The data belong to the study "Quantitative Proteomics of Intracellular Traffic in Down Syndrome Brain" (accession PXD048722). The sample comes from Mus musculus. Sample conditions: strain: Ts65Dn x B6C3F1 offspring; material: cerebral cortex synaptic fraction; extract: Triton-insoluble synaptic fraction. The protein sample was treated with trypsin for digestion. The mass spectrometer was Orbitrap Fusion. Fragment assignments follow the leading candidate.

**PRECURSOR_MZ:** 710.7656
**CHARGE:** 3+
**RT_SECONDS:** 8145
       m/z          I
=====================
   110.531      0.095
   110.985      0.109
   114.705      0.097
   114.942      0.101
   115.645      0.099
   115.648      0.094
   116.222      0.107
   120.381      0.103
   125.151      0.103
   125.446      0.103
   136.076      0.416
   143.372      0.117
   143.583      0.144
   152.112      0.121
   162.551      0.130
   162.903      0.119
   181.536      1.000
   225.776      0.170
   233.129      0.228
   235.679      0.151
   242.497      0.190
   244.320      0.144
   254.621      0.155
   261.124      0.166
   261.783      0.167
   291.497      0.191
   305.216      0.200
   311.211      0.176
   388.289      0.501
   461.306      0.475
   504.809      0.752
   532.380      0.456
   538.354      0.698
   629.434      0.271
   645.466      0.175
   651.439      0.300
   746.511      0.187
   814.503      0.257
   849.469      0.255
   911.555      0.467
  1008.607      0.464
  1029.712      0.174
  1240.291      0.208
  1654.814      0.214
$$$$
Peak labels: y2 +SK[TMTpro] = 538.35, y3 +I = 651.44, y4 +Y = 814.50, y5 +P = 911.56, y6 +P = 1008.61, y6^2 = 504.81, b2 +VK[TMTpro] = 532.38, b3 +I = 645.47, b4 +T = 746.51, Imm-Y = 136.08, cleaved tag = 305.22
Candidate: VK[TMTpro]ITVNYPPYISK[TMTpro]
Chance of being right: 99%
Mods: a TMTpro tag on K2 and a TMTpro tag on K13
Molecular formula: C89[13C]14H166N18[15N]4O25
Calculated mass: 2129.2746 Da
Error: +0.2 ppm
Share of listed intensity explained: 40%
Cleavages seen: 8 of 12
Source protein: Opioid binding protein/cell adhesion molecule-like (Opcml, G5E8G3)
Precursor neutral mass: 2129.275 Da
Order taken from the database: V1-K2, V5-Y7, S12-K13